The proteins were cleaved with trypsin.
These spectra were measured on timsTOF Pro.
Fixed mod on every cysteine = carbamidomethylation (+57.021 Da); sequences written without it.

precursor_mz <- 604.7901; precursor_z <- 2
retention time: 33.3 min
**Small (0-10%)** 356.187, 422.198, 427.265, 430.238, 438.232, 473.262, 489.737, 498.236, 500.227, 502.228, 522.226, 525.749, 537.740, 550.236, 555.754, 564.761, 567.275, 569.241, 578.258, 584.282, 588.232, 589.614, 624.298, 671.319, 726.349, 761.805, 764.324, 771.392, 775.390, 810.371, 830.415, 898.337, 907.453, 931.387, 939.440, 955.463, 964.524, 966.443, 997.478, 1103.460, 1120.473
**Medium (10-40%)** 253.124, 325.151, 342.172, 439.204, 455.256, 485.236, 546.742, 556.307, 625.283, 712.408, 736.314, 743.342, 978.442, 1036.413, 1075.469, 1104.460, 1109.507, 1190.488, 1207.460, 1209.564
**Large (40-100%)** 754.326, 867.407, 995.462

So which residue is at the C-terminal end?
Histidine, H.

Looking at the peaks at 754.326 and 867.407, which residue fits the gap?
The residue mass of leucine or isoleucine (L/I) is 113.084, which matches the gap of 113.081.

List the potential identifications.
VNQLEWWPH
Reliability: firm, 99%

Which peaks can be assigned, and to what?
{"253.12": "y(2)", "325.15": "b(3)-NH3", "342.17": "b(3)", "356.19": "internal NQL", "427.27": "a(4)", "438.23": "b(4)-NH3", "439.20": "y(3)", "455.26": "b(4)", "498.24": "y(7)++", "546.74": "y(8)-NH3++", "567.28": "b(5)-NH3", "625.28": "y(4)", "736.31": "y(5)-H2O", "754.33": "y(5)", "867.41": "y(6)", "939.44": "b(7)-NH3", "978.44": "y(7)-NH3", "995.46": "y(7)", "1109.51": "y(8)"}

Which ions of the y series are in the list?
y2, y3, y4, y5, y6, y7 and y8.

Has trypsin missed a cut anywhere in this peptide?
There are none.

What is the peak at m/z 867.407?
Peak at m/z 867.407, assigned y(6): the last 6 residues (LEWWPH), charge 1+.

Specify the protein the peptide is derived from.
Nuclear movement protein nudC (PDIGIT_LOCUS8726, A0A9W4UG99), residues 107 to 115.